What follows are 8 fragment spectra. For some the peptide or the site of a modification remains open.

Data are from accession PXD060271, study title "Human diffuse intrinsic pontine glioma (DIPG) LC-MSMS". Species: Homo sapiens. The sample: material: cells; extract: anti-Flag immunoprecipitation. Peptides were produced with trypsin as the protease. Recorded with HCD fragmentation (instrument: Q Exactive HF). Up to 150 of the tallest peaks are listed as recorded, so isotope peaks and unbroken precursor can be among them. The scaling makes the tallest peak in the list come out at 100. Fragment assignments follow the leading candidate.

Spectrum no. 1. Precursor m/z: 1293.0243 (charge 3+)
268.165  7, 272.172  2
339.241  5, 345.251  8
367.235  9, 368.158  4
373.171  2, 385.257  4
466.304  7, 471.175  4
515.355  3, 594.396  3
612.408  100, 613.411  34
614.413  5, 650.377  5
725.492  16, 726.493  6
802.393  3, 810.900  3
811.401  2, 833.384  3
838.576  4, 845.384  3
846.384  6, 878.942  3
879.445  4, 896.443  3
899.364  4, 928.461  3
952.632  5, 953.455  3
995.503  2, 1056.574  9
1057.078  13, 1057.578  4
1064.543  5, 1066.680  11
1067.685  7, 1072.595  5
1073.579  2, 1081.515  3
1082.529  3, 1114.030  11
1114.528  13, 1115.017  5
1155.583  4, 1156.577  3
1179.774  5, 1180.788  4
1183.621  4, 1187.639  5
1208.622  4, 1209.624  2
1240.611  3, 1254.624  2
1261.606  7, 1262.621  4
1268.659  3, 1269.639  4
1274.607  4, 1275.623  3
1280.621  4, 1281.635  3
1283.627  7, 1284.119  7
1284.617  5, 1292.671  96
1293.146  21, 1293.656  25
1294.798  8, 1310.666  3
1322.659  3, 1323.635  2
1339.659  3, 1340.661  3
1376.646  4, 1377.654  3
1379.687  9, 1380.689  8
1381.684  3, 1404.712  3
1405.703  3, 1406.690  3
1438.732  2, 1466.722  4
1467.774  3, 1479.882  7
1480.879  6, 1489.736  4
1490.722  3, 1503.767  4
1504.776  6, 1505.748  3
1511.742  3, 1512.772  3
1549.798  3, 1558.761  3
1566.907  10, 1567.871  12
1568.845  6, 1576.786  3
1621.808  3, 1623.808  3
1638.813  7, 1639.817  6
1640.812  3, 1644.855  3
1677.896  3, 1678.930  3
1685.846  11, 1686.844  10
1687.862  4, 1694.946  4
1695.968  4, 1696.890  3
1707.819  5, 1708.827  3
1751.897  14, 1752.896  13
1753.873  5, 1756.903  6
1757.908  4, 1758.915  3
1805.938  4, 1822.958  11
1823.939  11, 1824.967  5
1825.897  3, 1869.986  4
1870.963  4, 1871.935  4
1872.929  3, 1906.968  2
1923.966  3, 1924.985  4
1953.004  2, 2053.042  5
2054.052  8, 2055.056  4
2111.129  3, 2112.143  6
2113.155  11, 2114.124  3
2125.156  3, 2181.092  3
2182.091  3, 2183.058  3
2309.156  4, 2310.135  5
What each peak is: int LPG = 268.165; y(3) = 345.251; int PGLV = 367.235; b(5)-NH3 = 368.158; int PGLVV = 466.304; y(5) = 515.355; y(6) = 612.408; y(6) M+1 = 613.411; y(6) M+2 = 614.413; y(7) = 725.492; y(7) M+1 = 726.493; b(18)-H2O^2 = 810.900; b(18)-H2O^2 M+1 = 811.401; y(8) = 838.576; y(9) = 952.632; b(12) = 1064.543; y(10) = 1066.680; y(10) M+1 = 1067.685; b(23)-NH3^2 = 1082.529; b(14) = 1280.621; b(14) M+1 = 1281.635; b(27)-H2O^2 = 1339.659; b(15) = 1379.687; b(15) M+1 = 1380.689; b(15) M+2 = 1381.684; a(16) = 1438.732; b(16) = 1466.722; y(13) = 1479.882; y(13) M+1 = 1480.879; y(14) = 1566.907; b(18)-NH3 = 1621.808; b(32)-NH3^2 = 1623.808; b(18) = 1638.813; b(18) M+1 = 1639.817; b(18) M+2 = 1640.812; y(15) = 1694.946; b(19) = 1751.897; b(19) M+1 = 1752.896; b(35)-H2O^2 = 1756.903; b(20)-NH3 = 1805.938; b(20) = 1822.958; b(21)-NH3 = 1906.968; b(21) = 1923.966; b(21) M+1 = 1924.985; b(22) = 2053.042; b(22) M+1 = 2054.052; b(22) M+2 = 2055.056; b(23) = 2181.092; b(23) M+1 = 2182.091; b(24) = 2309.156
Plausible peptides:
* GNGGVVSLSVGHSEVSTAIATEQQSWNLNNLLPGLVVK as its M+2 isotope (prob. 0.60)
* GNGGVVSLSVGHSEVSTAIATEQQSWN(deam)LNNLLPGLVVK as its M+1 isotope (prob. 0.15)
* GNGGVVSLSVGHSEVSTAIATEQQ(deam)SWNLNNLLPGLVVK as its M+1 isotope (prob. 0.10)
* GNGGVVSLSVGHSEVSTAIATEQ(deam)QSWNLNNLLPGLVVK as its M+1 isotope (prob. 0.10)
Either deamidation, or the instrument picked a heavier isotope.

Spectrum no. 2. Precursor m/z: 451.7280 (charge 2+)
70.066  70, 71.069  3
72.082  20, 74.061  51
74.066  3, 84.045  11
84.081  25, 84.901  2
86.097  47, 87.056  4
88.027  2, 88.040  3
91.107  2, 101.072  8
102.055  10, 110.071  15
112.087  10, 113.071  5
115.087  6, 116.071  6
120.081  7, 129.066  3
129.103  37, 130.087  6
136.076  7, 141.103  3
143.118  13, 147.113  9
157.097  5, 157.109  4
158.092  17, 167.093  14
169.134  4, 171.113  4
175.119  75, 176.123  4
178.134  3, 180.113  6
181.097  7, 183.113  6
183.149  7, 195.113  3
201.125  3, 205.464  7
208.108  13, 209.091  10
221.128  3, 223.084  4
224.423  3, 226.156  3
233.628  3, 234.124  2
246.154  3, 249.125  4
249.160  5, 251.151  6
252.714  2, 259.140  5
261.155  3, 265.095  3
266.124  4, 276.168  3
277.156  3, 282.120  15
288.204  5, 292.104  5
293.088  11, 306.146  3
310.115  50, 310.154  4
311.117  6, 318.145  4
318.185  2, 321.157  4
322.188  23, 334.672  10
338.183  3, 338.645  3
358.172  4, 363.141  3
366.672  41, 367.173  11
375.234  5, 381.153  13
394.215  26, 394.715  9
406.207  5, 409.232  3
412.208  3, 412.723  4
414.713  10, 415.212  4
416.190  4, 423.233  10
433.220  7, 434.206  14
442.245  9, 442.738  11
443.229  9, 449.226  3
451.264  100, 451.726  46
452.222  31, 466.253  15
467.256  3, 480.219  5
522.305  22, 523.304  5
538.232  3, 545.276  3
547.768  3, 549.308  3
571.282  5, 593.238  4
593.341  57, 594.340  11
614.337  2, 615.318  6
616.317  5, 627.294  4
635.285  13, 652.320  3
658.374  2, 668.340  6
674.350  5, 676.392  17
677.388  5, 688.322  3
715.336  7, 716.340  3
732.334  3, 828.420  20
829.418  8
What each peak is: imm. V = 72.082; imm. T = 74.061; a(1) = 88.040; imm. H = 110.071; imm. R-NH3 = 112.087; imm. F = 120.081; y(1)-H2O = 157.109; y(1)-NH3 = 158.092; y(1) = 175.119; y(1) M+1 = 176.123; y(2)-NH3 = 259.140; y(2) = 276.168; a(2) = 282.120; b(2)-H2O = 292.104; b(2) = 310.115; b(2) M+1 = 311.117; int AVF = 318.185; b(3)-H2O = 363.141; b(3) = 381.153; y(6)^2 = 394.215; y(6)^2 M+1 = 394.715; y(3)-NH3 = 406.207; y(3) = 423.233; parent^2 = 451.726; b(4) = 480.219; y(4) = 522.305; y(4) M+1 = 523.304; y(5) = 593.341; y(5) M+1 = 594.340; b(5) = 627.294
Plausible peptides:
* DH(cam)AVFTR (prob. 0.70)

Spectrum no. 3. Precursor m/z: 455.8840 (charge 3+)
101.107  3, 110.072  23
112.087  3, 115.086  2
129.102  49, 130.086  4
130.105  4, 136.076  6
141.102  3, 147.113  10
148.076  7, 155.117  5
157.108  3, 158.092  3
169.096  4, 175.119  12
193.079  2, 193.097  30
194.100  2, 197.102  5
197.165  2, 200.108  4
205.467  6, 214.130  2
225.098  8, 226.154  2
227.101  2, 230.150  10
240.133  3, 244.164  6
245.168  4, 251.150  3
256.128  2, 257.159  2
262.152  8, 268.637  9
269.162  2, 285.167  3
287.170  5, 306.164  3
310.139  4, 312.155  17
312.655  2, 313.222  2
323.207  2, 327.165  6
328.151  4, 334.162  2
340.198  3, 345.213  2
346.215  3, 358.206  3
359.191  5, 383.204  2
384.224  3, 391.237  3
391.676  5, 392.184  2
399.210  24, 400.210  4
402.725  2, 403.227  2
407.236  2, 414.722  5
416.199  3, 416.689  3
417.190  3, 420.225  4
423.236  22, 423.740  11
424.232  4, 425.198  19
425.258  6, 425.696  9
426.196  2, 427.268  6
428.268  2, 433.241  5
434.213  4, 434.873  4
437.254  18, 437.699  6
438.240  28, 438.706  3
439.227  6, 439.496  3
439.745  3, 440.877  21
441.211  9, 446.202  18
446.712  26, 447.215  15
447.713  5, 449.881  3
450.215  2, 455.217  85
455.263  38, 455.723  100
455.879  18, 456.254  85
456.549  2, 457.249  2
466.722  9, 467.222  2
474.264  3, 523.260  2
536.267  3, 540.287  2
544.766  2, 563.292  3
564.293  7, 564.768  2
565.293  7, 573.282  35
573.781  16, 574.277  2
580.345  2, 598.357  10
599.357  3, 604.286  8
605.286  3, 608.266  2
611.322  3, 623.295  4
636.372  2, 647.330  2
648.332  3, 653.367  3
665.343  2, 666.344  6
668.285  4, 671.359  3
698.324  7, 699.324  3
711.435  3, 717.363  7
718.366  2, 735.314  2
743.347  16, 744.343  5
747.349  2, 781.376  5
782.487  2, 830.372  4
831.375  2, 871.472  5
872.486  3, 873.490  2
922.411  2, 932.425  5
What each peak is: imm. H = 110.072; imm. R-NH3 = 112.087; imm. Y = 136.076; y(1)-H2O = 157.108; y(1)-NH3 = 158.092; y(1) = 175.119; a(1) = 193.097; a(1) M+1 = 194.100; y(3)^2 = 200.108; y(2) = 262.152; y(4)^2 = 268.637; int PPD = 310.139; y(5)^2 = 312.155; y(5)^2 M+1 = 312.655; y(3) = 399.210; y(3) M+1 = 400.210; b(3)-H2O = 416.199; b(3)-NH3 = 417.190; b(3) = 434.213; parent-H2O^3 = 449.881; parent-H2O^3 M+1 = 450.215; y(8)^2 = 466.722; y(8)^2 M+1 = 467.222; y(4) = 536.267; y(9)^2 = 544.766; y(10)-NH3^2 = 564.768; y(10)^2 = 573.282; y(10)^2 M+1 = 573.781; y(5) = 623.295; b(6) = 743.347; b(7) = 830.372; b(7) M+1 = 831.375; y(8) = 932.425
Plausible peptides:
* (cam)-YGRPPDSHHSR (prob. 0.85)
Modifications: carbamidomethylation on the N-terminus
Chemical formula: C57H84N22O18
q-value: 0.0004

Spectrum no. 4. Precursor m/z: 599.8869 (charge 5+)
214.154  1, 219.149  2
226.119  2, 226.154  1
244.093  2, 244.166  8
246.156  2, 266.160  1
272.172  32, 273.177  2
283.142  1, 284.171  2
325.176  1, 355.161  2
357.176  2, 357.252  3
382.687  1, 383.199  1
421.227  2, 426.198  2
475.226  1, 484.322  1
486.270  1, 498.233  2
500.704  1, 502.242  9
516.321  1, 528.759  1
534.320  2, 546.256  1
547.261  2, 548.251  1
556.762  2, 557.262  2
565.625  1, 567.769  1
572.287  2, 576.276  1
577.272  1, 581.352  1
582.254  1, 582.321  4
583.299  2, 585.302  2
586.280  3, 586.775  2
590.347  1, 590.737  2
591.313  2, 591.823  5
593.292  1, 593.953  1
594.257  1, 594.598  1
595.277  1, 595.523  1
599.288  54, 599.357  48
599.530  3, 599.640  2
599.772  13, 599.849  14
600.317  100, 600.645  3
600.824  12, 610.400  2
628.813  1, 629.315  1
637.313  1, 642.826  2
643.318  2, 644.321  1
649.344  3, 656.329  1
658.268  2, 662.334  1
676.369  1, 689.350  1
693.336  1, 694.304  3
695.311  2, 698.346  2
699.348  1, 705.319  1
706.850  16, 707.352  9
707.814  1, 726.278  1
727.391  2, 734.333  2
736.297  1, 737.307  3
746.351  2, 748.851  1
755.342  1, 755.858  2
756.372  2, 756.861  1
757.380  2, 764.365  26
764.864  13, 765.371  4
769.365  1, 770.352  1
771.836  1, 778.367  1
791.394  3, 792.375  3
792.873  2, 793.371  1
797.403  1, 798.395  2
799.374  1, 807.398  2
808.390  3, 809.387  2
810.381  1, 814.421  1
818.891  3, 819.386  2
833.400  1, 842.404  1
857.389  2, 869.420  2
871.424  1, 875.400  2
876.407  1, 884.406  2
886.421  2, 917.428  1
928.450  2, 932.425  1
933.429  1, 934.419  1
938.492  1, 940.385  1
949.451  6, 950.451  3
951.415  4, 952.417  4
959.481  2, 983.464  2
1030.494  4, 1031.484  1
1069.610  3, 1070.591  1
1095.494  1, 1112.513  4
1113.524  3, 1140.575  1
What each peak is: y(2)-H2O = 266.160; y(2) = 284.171; y(5)^2 = 325.176; int PQE = 355.161; y(6)^2 = 382.687; y(3) = 421.227; int PQEA = 426.198; y(8)^2 = 475.226; y(4) = 534.320; y(14)^3 = 546.256; y(9)-NH3^2 = 548.251; y(9)^2 = 556.762; y(9)^2 M+1 = 557.262; y(5) = 649.344; y(6)-H2O = 746.351; y(6) = 764.365; y(6) M+1 = 765.371; y(13)^2 = 770.352; y(14)^2 = 818.891; y(14)^2 M+1 = 819.386; b(17)^2 = 857.389; y(7)-NH3 = 875.400; y(7)-NH3 M+1 = 876.407; b(9)-NH3 = 884.406; y(8)-NH3 = 932.425; y(8)-NH3 M+1 = 933.429; y(8) = 949.451; y(8) M+1 = 950.451; y(9)-NH3 = 1095.494; y(9) = 1112.513; y(9) M+1 = 1113.524
Plausible peptides:
* NSSYVHGGVDASGKPQEAVYGQN(deam)DIHHK (prob. 0.90)
Modifications: deamidation on N23
Chemical formula: C128H191N39O45
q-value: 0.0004

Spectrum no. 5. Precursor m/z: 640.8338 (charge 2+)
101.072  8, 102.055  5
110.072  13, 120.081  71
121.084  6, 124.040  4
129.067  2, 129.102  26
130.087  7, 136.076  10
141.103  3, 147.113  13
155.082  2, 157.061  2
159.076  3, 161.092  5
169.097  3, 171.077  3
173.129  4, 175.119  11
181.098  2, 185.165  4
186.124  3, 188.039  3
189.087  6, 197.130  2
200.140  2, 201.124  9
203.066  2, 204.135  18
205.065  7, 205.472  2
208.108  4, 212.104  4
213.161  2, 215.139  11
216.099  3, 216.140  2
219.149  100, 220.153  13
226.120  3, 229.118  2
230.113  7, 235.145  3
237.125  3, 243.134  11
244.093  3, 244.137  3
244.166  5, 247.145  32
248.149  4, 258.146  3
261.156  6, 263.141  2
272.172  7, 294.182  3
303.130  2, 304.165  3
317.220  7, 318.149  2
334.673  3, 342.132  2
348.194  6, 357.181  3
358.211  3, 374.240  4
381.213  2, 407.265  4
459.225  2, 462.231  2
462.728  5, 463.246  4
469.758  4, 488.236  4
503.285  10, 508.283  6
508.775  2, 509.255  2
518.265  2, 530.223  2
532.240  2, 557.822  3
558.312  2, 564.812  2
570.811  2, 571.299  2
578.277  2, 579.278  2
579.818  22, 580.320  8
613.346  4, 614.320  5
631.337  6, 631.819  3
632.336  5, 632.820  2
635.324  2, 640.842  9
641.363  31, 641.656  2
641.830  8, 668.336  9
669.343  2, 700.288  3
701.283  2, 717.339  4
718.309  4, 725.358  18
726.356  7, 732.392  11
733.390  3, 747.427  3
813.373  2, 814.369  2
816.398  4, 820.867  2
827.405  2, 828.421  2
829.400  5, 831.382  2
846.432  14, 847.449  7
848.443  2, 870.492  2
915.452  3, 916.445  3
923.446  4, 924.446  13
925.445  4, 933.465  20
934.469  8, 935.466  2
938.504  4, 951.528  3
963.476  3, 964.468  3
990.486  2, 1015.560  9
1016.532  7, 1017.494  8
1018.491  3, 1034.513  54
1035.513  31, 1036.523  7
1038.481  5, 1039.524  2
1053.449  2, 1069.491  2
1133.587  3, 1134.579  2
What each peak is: imm. Q = 101.072; imm. F = 120.081; imm. F M+1 = 121.084; y(1)-H2O = 129.102; y(1)-NH3 = 130.087; y(1) = 147.113; int TS-CO = 161.092; int TS-H2O = 171.077; int VT-CO = 173.129; y(2)-H2O = 186.124; int TS = 189.087; int VT = 201.124; y(2) = 204.135; int TQ-H2O = 212.104; int NT = 216.099; a(2) = 219.149; a(2) M+1 = 220.153; int TQ = 230.113; b(2) = 247.145; b(2) M+1 = 248.149; int TSN = 303.130; y(3) = 317.220; b(3) = 348.194; int E(cam)LG = 357.181; y(4) = 503.285; y(9)-NH3^2 = 509.255; int NTQE(cam) = 530.223; b(5)-NH3 = 532.240; y(5)-NH3 = 614.320; y(5) = 631.337; parent-H2O^2 = 631.819; y(5) M+1 = 632.336; y(6) = 732.392; y(6) M+1 = 733.390; y(7)-H2O = 828.421; y(7)-NH3 = 829.400; y(7) = 846.432; y(8)-H2O = 915.452; y(8)-NH3 = 916.445; y(8) = 933.465; y(8) M+1 = 934.469; y(8) M+2 = 935.466; y(9)-NH3 = 1017.494; y(9)-NH3 M+1 = 1018.491; y(9) = 1034.513; y(9) M+1 = 1035.513; y(9) M+2 = 1036.523; y(10) = 1133.587
Plausible peptides:
* FVTSNTQE(cam)LGK (prob. 0.70)

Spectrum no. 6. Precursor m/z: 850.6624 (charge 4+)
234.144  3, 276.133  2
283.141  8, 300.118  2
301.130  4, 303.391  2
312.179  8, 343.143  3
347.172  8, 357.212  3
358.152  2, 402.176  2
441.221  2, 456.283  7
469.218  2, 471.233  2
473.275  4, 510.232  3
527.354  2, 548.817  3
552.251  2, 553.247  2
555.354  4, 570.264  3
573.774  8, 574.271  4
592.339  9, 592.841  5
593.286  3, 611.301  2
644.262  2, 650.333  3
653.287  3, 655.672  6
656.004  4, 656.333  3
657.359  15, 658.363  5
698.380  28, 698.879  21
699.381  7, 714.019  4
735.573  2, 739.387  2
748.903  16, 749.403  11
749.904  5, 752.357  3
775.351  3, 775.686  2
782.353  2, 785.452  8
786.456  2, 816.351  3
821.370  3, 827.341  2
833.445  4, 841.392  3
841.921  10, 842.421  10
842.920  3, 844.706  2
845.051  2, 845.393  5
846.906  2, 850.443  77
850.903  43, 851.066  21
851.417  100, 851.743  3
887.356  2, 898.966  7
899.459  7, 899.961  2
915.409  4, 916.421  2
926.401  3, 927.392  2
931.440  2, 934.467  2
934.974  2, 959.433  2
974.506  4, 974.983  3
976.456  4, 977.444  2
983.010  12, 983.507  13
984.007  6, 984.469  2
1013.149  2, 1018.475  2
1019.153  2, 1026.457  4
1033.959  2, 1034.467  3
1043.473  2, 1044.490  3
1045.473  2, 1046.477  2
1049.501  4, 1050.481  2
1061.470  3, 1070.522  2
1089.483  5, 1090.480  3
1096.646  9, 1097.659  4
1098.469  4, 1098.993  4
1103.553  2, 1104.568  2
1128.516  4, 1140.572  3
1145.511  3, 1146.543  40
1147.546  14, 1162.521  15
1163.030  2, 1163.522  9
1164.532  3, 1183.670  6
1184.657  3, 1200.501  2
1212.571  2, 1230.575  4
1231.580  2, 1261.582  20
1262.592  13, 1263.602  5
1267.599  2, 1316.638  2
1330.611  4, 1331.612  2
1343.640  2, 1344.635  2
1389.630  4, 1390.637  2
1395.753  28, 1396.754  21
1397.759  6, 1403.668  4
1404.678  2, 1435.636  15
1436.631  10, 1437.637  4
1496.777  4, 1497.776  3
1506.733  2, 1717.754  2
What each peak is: y(2) = 234.144; int FQ = 276.133; int PAN = 283.141; int PDS = 300.118; int NW = 301.130; int C(pam)PA = 343.143; b(3) = 347.172; int NWT = 402.176; int PANW = 469.218; y(5) = 473.275; b(4) = 510.232; y(11)^2 = 548.817; int PANWT = 570.264; y(12)^2 = 592.339; y(12)^2 M+1 = 592.841; int PDSPTI = 611.301; y(19)^3 = 655.672; y(19)^3 M+1 = 656.004; y(19)^3 M+2 = 656.333; y(7) = 657.359; y(7) M+1 = 658.363; y(14)^2 = 698.380; y(14)^2 M+1 = 698.879; y(14)^2 M+2 = 699.381; y(15)^2 = 748.903; y(15)^2 M+1 = 749.403; y(15)^2 M+2 = 749.904; y(8) = 785.452; y(8) M+1 = 786.456; y(17)^2 = 898.966; b(8)-NH3 = 959.433; y(19)-NH3^2 = 974.506; b(8) = 976.456; y(19)^2 = 983.010; y(19)^2 M+1 = 983.507; y(19)^2 M+2 = 984.007; y(11) = 1096.646; y(11) M+1 = 1097.659; b(10) = 1162.521; b(10) M+1 = 1163.522; b(10) M+2 = 1164.532; y(12) = 1183.670; b(11) = 1261.582; b(11) M+1 = 1262.592; b(11) M+2 = 1263.602; y(14) = 1395.753; y(14) M+1 = 1396.754; y(14) M+2 = 1397.759; b(12) = 1435.636; b(12) M+1 = 1436.631; b(12) M+2 = 1437.637; b(15) = 1717.754
Plausible peptides:
* AFQYVETHGEVC(pam)PANWTPDSPTIKPSPAASK (prob. 0.90)
Modifications: propionamide on C12
Chemical formula: C152H227N39O48S
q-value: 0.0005

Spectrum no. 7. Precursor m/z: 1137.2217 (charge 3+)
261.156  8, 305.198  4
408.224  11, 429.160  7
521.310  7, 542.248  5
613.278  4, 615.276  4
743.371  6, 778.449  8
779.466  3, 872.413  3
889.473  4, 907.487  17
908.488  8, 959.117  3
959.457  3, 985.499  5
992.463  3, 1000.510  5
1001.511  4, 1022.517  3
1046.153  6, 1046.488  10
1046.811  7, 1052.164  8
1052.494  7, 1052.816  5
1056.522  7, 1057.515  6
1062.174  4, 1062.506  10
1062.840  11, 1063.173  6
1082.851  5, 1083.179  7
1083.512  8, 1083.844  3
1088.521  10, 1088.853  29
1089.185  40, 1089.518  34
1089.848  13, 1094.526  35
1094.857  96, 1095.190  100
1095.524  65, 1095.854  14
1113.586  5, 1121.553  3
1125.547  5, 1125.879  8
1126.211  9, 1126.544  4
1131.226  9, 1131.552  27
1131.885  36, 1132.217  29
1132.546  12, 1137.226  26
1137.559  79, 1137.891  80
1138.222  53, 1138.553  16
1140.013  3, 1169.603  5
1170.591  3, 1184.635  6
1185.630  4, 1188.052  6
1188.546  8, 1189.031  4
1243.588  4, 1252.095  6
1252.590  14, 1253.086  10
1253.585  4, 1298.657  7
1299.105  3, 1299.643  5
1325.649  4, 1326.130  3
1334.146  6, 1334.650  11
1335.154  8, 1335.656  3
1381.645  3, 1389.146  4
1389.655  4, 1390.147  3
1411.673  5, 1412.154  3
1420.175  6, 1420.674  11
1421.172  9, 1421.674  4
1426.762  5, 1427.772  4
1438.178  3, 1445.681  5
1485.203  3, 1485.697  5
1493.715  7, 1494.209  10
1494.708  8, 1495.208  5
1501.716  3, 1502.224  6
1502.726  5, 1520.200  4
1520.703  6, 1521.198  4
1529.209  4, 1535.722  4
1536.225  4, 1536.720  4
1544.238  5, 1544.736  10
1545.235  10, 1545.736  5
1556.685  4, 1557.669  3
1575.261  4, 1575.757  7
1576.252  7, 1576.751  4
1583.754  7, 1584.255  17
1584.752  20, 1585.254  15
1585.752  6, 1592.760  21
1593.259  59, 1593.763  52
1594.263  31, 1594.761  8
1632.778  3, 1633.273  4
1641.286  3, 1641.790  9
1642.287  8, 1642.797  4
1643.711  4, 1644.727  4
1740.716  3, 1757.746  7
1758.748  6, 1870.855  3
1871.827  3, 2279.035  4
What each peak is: y(2) = 261.156; b(3)-H2O = 305.198; y(3) = 408.224; y(4) = 521.310; int PPTFGD = 615.276; b(7) = 743.371; y(7) = 778.449; y(8)-H2O = 889.473; y(8) = 907.487; y(8) M+1 = 908.488; y(17)^2 = 992.463; b(10) = 1000.510; b(10) M+1 = 1001.511; y(9) = 1022.517; y(29)^3 = 1062.174; y(29)^3 M+1 = 1062.506; y(29)^3 M+2 = 1062.840; y(29)^3 M+3 = 1063.173; y(30)^3 = 1094.526; y(30)^3 M+1 = 1094.857; y(30)^3 M+2 = 1095.190; y(30)^3 M+3 = 1095.524; b(11) = 1113.586; parent-H2O^3 = 1131.226; parent-NH3^3 = 1131.552; parent-NH3^3 M+1 = 1131.885; parent-NH3^3 M+2 = 1132.217; parent-NH3^3 M+3 = 1132.546; parent^3 = 1137.226; parent^3 M+1 = 1137.559; parent^3 M+2 = 1137.891; parent^3 M+3 = 1138.222; b(12) = 1184.635; b(12) M+1 = 1185.630; b(23)-NH3^2 = 1243.588; b(23)^2 = 1252.095; b(23)^2 M+1 = 1252.590; b(23)^2 M+2 = 1253.086; b(23)^2 M+3 = 1253.585; y(24)-NH3^2 = 1325.649; y(24)^2 = 1334.146; y(24)^2 M+1 = 1334.650; y(24)^2 M+2 = 1335.154; y(24)^2 M+3 = 1335.656; y(26)-NH3^2 = 1411.673; y(26)^2 = 1420.175; y(26)^2 M+1 = 1420.674; y(26)^2 M+2 = 1421.172; y(26)^2 M+3 = 1421.674; b(14) = 1426.762; b(14) M+1 = 1427.772; y(27)-NH3^2 = 1485.203; y(27)-NH3^2 M+1 = 1485.697; y(27)^2 = 1493.715; y(27)^2 M+1 = 1494.209; y(27)^2 M+2 = 1494.708; y(27)^2 M+3 = 1495.208; b(28)^2 = 1501.716; b(28)^2 M+1 = 1502.224; b(28)^2 M+2 = 1502.726; y(28)-NH3^2 = 1535.722; y(28)-NH3^2 M+1 = 1536.225; y(28)-NH3^2 M+2 = 1536.720; y(28)^2 = 1544.238; y(28)^2 M+1 = 1544.736; y(28)^2 M+2 = 1545.235; y(28)^2 M+3 = 1545.736; y(13) = 1556.685; b(29)^2 = 1575.261; b(29)^2 M+1 = 1575.757; b(29)^2 M+2 = 1576.252; b(29)^2 M+3 = 1576.751; y(29)-H2O^2 = 1583.754; y(29)-NH3^2 = 1584.255; y(29)-NH3^2 M+1 = 1584.752; y(29)-NH3^2 M+2 = 1585.254; y(29)-NH3^2 M+3 = 1585.752; y(29)^2 = 1592.760; y(29)^2 M+1 = 1593.259; y(29)^2 M+2 = 1593.763; y(29)^2 M+3 = 1594.263; y(30)-NH3^2 = 1632.778; y(30)-NH3^2 M+1 = 1633.273; y(30)^2 = 1641.286; y(30)^2 M+1 = 1641.790; y(30)^2 M+2 = 1642.287; y(30)^2 M+3 = 1642.797; y(14) = 1643.711; y(14) M+1 = 1644.727; y(15)-NH3 = 1740.716; y(15) = 1757.746; y(15) M+1 = 1758.748
Plausible peptides:
* KPPTFGDASVIALELLNSGYEFDEGSIIFNK, carrying a potassium ion in place of a proton (+37.956 Da) at an undetermined site (prob. 0.90)

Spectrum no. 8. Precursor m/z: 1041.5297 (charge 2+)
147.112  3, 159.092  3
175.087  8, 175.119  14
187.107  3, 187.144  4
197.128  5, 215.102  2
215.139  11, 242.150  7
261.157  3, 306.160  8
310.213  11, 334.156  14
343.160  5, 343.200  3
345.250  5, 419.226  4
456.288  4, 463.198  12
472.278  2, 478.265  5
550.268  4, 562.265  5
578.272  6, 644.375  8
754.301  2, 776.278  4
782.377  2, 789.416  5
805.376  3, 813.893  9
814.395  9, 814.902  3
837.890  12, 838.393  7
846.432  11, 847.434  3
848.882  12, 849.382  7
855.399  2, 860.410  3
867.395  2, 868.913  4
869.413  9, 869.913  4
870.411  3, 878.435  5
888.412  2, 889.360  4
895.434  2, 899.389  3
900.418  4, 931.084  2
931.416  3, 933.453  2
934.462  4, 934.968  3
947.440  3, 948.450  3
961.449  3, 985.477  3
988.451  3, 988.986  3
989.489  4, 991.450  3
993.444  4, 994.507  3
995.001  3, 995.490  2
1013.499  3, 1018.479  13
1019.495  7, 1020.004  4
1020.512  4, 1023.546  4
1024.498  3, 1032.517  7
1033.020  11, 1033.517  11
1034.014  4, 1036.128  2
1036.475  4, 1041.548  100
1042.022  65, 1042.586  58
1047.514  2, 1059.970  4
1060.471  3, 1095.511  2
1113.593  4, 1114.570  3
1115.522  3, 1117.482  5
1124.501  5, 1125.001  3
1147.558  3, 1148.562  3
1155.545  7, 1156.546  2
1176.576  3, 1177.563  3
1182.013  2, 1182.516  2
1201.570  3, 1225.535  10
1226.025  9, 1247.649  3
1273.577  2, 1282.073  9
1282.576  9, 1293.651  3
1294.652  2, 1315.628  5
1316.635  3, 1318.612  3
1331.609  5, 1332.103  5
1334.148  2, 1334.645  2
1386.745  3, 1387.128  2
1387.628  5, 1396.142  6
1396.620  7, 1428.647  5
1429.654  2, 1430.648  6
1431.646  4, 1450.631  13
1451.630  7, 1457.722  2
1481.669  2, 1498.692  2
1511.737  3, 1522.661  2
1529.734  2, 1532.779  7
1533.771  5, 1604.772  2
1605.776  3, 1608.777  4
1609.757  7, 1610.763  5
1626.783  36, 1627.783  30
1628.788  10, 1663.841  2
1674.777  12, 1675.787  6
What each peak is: -
Plausible peptides: unknown